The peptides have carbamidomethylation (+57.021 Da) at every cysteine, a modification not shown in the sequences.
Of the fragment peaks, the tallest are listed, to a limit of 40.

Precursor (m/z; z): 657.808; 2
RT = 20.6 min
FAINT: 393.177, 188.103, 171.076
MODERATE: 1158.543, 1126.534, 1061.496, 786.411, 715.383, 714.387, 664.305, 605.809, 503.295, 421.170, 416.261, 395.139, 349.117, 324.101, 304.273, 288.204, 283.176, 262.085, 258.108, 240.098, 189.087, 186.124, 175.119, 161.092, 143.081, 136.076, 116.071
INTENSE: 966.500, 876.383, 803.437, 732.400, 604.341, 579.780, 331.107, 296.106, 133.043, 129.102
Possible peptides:
- STCYAQTSQIR, probability 99%
PTMs: only the fixed ones | Elemental formula: C53H87N17O20S | Theoretical neutral mass: 1313.6034 Da | Explained intensity: 72% | Protein match: Small ribosomal subunit protein eS1 (TGGT1_232710, A0A125YZM8) | Residues: 152-162 | Precursor neutral mass: 1313.601 Da | Stretches of unproven order: S1-T2
Labelled peaks:
ion	m/z
C(cam) immonium	133.04
Y immonium	136.08
a2	161.09
b2-H2O	171.08
y1	175.12
b2	189.09
int. TC	262.09
y2	288.20
int. CY-CO	296.11
int. CY	324.10
b3-H2O	331.11
b3	349.12
int. CYA	395.14
y3	416.26
y4	503.30
y5	604.34
y6-H2O	714.39
y6	732.40
y7-NH3	786.41
y7	803.44
y8	966.50
y9	1126.53

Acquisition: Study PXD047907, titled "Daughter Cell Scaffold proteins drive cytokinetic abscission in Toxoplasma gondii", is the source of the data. The sample is from Toxoplasma gondii GT1. Tachyzoite lysates immunoprecipitated with anti-HA (Protein A beads); inputs urea/trypsin digested, IPs digested with iST kit (Trypsin/LysC); nanoLC C18 90 min gradient on Q Exactive HF, DDA top20 HCD. Recorded for this sample: material: tachyzoites. Digestion protease: trypsin.